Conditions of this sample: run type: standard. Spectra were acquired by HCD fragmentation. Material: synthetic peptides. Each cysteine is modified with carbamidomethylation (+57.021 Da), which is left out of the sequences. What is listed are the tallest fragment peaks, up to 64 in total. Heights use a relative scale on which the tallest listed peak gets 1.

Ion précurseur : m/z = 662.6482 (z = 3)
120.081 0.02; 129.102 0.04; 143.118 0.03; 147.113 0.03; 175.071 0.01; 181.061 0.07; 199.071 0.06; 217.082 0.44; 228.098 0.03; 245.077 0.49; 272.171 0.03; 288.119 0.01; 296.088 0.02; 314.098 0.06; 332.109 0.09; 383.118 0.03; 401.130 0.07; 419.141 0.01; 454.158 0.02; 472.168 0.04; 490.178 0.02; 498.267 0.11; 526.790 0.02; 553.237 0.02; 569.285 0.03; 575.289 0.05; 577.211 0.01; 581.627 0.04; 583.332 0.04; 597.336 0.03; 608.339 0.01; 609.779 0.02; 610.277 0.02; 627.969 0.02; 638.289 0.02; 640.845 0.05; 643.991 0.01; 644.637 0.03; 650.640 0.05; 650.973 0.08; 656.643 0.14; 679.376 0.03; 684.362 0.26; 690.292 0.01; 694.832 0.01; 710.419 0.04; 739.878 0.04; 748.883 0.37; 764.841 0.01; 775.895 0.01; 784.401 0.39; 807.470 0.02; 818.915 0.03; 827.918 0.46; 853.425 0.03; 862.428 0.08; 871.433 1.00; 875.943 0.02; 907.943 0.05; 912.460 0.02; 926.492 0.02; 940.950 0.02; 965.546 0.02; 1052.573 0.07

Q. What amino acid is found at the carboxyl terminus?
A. The residue is lysine (K).

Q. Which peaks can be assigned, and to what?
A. [(147.113, "y1"), (608.339, "y5"), (679.376, "y6"), (807.470, "y7"), (965.546, "y9"), (1052.573, "y10"), (526.790, "y10++"), (583.332, "y11++"), (640.845, "y12++"), (684.362, "y13++"), (748.883, "y14++"), (784.401, "y15++"), (827.918, "y16++"), (871.433, "y17++"), (245.077, "b2"), (332.109, "b3"), (419.141, "b4"), (490.178, "b5"), (129.102, "y1-H2O"), (739.878, "y14-H2O++"), (775.895, "y15-NH3++"), (818.915, "y16-H2O++"), (862.428, "y17-H2O++"), (314.098, "b3-H2O"), (401.130, "b4-H2O"), (472.168, "b5-H2O"), (217.082, "a2"), (656.643, "prec-H2O+++"), (175.071, "internal-SS"), (288.119, "internal-SAE"), (120.081, "immonium F")]

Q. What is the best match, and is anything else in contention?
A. DESSAESDISSAKAFNTVK (99%)

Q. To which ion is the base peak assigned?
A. m/z 871.433 represents y17++, namely the last 17 residues (SSAESDISSAKAFNTVK), charge 2+.